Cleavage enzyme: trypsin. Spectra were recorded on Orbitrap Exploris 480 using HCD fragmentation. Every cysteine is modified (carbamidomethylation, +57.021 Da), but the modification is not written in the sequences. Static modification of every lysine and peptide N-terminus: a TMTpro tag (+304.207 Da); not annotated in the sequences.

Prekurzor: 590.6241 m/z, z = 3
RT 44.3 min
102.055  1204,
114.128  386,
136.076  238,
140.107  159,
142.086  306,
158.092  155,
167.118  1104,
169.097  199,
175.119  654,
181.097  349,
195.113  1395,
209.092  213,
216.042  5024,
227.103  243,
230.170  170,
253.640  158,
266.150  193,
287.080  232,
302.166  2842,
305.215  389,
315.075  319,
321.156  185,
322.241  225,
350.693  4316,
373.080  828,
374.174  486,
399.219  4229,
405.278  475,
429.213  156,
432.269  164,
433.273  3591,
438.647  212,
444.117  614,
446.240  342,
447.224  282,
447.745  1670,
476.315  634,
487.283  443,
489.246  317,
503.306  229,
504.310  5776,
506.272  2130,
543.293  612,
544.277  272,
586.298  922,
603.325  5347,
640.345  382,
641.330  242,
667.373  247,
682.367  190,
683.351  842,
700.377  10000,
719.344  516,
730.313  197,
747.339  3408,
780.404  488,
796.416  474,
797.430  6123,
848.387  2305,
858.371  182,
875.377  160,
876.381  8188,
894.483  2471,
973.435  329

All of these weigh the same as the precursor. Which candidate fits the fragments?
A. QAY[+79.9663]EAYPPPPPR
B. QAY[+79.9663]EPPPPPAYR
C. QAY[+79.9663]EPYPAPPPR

Candidate B. Per candidate, the matched b and y ions number 7 for A, 16 for B and 10 for C.

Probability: 0.99
Ions assigned:
102.055,immonium E
136.076,immonium Y
158.092,y1-NH3+
167.118,int. PP-CO
169.097,int. PA
175.119,y1+
195.113,int. PP
209.092,int. EP-H2O
216.042,immonium Y(ph)
227.103,int. EP
253.640,y4++
266.150,int. PPA
287.080,int. AY[+79.9663]-CO
302.166,y5++
305.215,cleaved tag
315.075,int. AY[+79.9663]
321.156,y2-NH3+
350.693,y6++
373.080,int. Y[+79.9663]E
399.219,y7++
405.278,a1+
429.213,int. PPAY
433.273,b1+
444.117,int. AY[+79.9663]E
447.745,y8++
476.315,a2+
487.283,b2-NH3+
489.246,y4-NH3+
504.310,b2+
506.272,y4+
586.298,y5-NH3+
603.325,y5+
683.351,y6-NH3+
700.377,y6+
719.344,a3+
730.313,b3-NH3+
747.339,b3+
780.404,y7-NH3+
797.430,y7+
848.387,a4+
858.371,b4-H2O+
876.381,b4+
894.483,y8+
973.435,b5+